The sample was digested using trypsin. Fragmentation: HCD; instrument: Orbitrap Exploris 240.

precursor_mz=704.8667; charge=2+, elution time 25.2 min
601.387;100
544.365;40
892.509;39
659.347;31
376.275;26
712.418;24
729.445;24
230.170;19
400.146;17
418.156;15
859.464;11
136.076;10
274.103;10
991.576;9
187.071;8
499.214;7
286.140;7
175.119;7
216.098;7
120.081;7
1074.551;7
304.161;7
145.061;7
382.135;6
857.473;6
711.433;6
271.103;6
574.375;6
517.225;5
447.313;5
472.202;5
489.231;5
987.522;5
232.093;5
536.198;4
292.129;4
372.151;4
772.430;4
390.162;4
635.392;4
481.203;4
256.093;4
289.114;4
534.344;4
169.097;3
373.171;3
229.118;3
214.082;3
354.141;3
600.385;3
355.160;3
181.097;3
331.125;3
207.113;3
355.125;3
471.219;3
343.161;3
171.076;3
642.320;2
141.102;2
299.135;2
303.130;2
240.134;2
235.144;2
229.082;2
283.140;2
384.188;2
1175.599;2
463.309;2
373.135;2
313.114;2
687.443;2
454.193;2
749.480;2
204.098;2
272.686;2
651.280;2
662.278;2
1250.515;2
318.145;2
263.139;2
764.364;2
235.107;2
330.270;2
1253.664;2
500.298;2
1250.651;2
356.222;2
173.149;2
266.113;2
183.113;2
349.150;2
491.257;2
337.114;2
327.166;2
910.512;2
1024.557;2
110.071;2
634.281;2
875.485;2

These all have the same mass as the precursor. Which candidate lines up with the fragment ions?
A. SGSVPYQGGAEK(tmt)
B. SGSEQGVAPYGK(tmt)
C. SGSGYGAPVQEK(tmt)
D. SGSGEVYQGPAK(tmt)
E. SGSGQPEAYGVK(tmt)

The answer is D, SGSGEVYQGPAK(tmt). Matched ions (b and y): 4 for A, 3 for B, 4 for C, 12 for D and 4 for E.

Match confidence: 0.99
Peak labels:
mz,ion
376.28,y1
447.31,y2
544.37,y3
601.39,y4
729.45,y5
892.51,y6
991.58,y7
145.06,b2
232.09,b3
289.11,b4
418.16,b5
517.23,b6
712.42,y5-NH3
875.49,y6-NH3
214.08,b3-H2O
271.10,b4-H2O
400.15,b5-H2O
499.21,b6-H2O
662.28,b7-H2O
204.10,a3
390.16,a5
489.23,a6
141.10,int PA-CO
169.10,int PA
187.07,int GE
229.12,int EV
235.14,int VY-CO
256.09,int SGE-H2O
263.14,int VY
274.10,int SGE
283.14,int QGP
286.14,int GEV
292.13,int YQ
331.13,int GSGE
349.15,int YQG
373.17,int SGEV
136.08,imm(Y)
230.17,cleaved tag